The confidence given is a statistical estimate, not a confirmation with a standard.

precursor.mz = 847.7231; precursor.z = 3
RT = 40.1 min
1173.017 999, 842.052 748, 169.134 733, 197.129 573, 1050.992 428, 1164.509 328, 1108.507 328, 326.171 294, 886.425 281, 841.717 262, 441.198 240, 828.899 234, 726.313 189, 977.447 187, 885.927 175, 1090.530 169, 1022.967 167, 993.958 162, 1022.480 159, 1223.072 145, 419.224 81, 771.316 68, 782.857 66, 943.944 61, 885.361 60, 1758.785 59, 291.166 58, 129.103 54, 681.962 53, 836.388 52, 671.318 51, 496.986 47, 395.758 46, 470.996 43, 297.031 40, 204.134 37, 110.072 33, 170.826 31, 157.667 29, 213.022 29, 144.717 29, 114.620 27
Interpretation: PVEDGGTDNPAFNHIELNSDQSGK (99%)
Calculated mass: 2540.1415 Da | Source protein: Sodium-coupled monocarboxylate transporter 1 (SLC5A8, Q8N695) | Residues: 581-604 | Taxon: Homo sapiens | Precursor neutral mass: 2540.147 Da | Residues the ladder does not order: P1-V2, T7-D8, P10-F12, N13-H14, E16-D20, G23-K24
Marked peaks: y22++ (1173.017), p-NH3+++ (842.052), a2+ (169.134), b2+ (197.129), y20++ (1050.992), y22-NH3++ (1164.509), y21++ (1108.507), b3+ (326.171), y16++ iso1 (886.425), p-H2O+++ (841.717), b4+ (441.198), y15++ (828.899), b14++ (726.313), y9+ (977.447), y16++ (885.927), y10+ (1090.530), y18++ (993.958), y19++ (1022.480), y4+ (419.224), b8+ (771.316), b15++ (782.857), b9+ (885.361), y3+ (291.166), y1-H2O+ (129.103), y12++ (671.318), y2+ (204.134), immonium H (110.072)

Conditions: Species sampled: Homo sapiens. Precursors were fragmented using HCD.